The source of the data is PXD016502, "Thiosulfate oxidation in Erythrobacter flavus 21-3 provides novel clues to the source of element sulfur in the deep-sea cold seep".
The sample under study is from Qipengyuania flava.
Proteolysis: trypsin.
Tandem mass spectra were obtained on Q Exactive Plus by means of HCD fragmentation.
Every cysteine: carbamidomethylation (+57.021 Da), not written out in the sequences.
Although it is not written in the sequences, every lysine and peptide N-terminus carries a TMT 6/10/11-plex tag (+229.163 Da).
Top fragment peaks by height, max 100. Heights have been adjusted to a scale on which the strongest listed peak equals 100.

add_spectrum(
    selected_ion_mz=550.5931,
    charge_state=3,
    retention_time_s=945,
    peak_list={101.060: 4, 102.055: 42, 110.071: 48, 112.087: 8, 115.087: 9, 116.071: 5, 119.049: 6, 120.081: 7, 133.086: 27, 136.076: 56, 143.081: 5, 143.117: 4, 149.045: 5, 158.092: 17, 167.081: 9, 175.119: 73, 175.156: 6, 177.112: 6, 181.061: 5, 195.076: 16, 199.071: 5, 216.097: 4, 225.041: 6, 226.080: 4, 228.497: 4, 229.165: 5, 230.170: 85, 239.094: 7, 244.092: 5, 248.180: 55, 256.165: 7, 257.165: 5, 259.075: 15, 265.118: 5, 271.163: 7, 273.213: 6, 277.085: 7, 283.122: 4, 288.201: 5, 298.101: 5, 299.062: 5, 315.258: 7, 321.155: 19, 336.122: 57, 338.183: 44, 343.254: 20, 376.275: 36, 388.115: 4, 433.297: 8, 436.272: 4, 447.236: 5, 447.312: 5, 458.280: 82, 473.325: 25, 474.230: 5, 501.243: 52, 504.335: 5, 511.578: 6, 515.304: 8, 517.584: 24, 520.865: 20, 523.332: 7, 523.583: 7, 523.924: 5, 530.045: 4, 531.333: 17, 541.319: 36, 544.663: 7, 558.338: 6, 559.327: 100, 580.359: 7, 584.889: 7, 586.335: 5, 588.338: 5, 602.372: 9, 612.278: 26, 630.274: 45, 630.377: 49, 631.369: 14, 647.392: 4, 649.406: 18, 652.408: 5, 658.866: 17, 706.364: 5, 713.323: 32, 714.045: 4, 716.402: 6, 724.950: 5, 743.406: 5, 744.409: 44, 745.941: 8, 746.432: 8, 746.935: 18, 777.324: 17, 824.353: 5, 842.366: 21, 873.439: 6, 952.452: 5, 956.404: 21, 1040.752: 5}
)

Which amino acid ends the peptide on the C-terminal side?
That is arginine (R).

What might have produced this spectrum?
IDTANEM(+15.99)EYYR
Est. probability: 0.99

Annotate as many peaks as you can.
102.055 = immonium E; 112.087 = immonium R-NH3; 136.076 = immonium Y; 158.092 = y1-NH3; 175.119 = y1; 230.170 = cleaved tag; 315.258 = a1; 321.155 = y2-NH3; 338.183 = y2; 343.254 = b1; 458.280 = b2; 501.243 = y3; 531.333 = a3; 541.319 = b3-H2O; 559.327 = b3; 612.278 = y4-H2O; 713.323 = y5-CH4SO; 744.409 = b5; 777.324 = y5; 842.366 = y6-CH4SO; 956.404 = y7-CH4SO